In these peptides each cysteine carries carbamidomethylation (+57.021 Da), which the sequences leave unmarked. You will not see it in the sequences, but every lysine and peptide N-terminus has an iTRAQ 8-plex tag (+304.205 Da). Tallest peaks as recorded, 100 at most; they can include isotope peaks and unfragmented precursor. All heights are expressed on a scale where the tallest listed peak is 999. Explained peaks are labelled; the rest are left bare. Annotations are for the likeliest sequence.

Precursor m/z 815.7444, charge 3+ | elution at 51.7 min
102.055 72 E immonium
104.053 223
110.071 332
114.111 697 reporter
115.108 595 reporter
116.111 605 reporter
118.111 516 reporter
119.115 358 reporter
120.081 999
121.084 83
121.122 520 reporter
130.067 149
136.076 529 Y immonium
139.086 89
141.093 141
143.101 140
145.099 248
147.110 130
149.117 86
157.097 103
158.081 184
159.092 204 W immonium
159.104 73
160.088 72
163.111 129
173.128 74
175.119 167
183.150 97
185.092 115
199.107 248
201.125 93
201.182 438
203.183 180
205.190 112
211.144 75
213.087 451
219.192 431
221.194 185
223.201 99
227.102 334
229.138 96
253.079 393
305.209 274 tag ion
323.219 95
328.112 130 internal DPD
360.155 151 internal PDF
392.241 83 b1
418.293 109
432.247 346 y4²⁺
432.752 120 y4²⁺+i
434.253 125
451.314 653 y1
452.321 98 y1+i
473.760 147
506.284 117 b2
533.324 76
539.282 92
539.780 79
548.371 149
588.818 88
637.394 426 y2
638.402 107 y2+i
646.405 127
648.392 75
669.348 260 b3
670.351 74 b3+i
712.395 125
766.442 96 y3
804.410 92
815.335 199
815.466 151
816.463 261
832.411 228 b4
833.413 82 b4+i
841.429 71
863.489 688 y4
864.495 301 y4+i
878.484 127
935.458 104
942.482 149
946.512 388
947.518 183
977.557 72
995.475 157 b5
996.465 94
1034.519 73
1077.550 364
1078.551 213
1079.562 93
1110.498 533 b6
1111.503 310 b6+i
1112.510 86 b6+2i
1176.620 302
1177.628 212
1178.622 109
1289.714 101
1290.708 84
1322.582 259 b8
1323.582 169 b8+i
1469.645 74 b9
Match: SNYYYDPDFIPEWK
Certainty: very high
Alternatives: n/a
Error: -1.5 ppm | Bond coverage: 12 of 13 | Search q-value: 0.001 | Protein: Protein mesh (C7M84_003489, A0A423TMW9) | Position in protein: 825-838 | Neutral mass: 2444.211 Da | Order not shown by the fragments: P7-D8

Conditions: Sample source (organism): Penaeus vannamei. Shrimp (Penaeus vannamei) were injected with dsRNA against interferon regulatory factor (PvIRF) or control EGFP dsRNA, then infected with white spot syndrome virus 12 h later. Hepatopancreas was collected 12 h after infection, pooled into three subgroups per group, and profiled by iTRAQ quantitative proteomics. Recorded for this sample: material: hepatopancreas; treatment: white spot syndrome virus infection; time: 12 h post infection. Enzyme: trypsin. Run on Q Exactive HF.